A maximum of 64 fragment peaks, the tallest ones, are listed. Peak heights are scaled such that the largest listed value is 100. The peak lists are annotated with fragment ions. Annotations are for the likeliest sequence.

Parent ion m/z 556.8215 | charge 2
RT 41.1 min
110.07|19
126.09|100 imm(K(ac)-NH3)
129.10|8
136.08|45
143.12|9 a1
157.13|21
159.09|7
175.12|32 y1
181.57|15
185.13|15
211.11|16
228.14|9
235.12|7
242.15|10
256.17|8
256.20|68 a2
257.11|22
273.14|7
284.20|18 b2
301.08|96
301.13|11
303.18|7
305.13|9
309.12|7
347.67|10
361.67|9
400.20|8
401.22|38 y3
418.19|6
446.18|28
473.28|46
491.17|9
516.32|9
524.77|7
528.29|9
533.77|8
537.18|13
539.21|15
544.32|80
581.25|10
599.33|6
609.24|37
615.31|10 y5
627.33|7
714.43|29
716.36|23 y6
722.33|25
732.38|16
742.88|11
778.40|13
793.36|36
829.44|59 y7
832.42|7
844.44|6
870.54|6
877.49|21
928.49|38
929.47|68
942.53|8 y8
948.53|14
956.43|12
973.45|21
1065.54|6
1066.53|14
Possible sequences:
1. K(+42.01)ILTVDPER: confident
Modified residues: acetylation on K1
Monoisotopic mass: 1111.6237 Da
Bond coverage: 6 of 8
From protein: Serine/threonine-protein kinase GIN4 (GIN4, Q12263)
Species: Saccharomyces cerevisiae
Order not shown by the fragments: V5-D6, P7-E8

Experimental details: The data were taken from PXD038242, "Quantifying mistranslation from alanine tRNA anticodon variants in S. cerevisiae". The analysed material came from Saccharomyces cerevisiae. Sample details: material: cells; medium: medium lacking leucine and uracil. Peptides were produced with trypsin as the protease. Fragmentation by HCD; spectra measured on Orbitrap Eclipse.